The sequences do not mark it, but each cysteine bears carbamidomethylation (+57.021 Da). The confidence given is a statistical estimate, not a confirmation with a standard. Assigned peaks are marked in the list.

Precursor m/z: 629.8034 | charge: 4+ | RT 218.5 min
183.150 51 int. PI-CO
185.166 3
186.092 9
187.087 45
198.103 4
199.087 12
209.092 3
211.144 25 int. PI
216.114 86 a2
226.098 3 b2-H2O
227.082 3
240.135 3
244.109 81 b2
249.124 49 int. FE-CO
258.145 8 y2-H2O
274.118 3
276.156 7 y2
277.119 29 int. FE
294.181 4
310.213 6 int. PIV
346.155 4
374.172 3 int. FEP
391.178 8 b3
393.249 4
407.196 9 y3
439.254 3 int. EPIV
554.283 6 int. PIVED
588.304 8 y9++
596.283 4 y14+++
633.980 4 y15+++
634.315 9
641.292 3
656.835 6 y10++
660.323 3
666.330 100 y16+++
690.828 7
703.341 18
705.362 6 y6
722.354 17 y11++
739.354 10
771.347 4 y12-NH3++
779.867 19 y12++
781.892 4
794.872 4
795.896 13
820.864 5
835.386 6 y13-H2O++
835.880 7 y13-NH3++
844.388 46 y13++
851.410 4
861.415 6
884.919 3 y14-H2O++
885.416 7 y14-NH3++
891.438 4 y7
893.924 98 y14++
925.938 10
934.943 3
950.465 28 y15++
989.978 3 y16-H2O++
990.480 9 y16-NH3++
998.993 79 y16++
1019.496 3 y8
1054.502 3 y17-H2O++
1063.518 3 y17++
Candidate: GWFEPIVEDMHRQWANLMEK (secure)
Elemental formula: C114H166N30O31S2
Calculated mass: 2515.1777 Da
Precursor mass error: +2.7 ppm
Share of listed intensity explained: 81%
Backbone bonds with an ion: 15 of 19
Protein: Apolipoprotein E (Apoe, P08226)
Location: 273-292
Organism: Mus musculus
Precursor neutral mass: 2515.184 Da
Order taken from the database: G1-W2, A15-L17, E19-K20

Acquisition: The material is from Mus musculus. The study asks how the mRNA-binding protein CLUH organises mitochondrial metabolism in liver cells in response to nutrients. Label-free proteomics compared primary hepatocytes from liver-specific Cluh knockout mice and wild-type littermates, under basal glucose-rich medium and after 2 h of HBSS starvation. Experimental condition: material: primary hepatocytes; genotype: liver-specific Cluh knockout. Digestion enzyme: trypsin. Measured on Q Exactive (HCD).